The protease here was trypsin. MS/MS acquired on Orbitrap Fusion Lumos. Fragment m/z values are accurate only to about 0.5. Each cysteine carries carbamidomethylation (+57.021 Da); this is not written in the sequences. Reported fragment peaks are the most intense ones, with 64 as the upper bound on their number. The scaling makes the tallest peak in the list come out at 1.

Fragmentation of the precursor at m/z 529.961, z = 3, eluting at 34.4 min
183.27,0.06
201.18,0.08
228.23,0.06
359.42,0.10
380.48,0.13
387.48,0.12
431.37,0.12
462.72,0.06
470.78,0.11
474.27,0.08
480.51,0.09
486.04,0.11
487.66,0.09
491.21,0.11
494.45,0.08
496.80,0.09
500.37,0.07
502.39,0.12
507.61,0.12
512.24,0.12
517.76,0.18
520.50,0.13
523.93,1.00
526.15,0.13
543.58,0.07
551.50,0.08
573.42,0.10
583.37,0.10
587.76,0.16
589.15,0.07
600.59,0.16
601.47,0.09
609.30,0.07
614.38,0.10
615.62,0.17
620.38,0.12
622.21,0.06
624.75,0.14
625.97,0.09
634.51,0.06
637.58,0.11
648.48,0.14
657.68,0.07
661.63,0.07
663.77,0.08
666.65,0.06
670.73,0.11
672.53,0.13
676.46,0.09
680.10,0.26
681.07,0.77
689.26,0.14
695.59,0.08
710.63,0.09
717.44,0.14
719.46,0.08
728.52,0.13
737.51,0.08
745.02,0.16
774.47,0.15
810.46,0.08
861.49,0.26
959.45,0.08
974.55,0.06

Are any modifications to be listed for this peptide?
No, none to report.

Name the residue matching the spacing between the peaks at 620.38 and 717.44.
A gap of 97.06 fits proline (P), residue mass 97.05.

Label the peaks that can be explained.
228.23  b2+
359.42  y6++
431.37  y8++
487.66  y9++
523.93  precursor-H2O+++
587.76  y11++
614.38  b6+
620.38  y5+
637.58  y12++
681.07  y13++
717.44  y6+
745.02  y14++
774.47  y7+
861.49  y8+
974.55  y9+

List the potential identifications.
VKSVAEISGPSTREK (prob. 99%)

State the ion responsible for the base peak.
Assignment for m/z 523.93: precursor-H2O+++, i.e. the whole peptide after loss of water.

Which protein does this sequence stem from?
Protein bassoon isoform X1 (BSN, A0ABM5FKL8), residues 1396 to 1410.

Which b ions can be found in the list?
b2 and b6.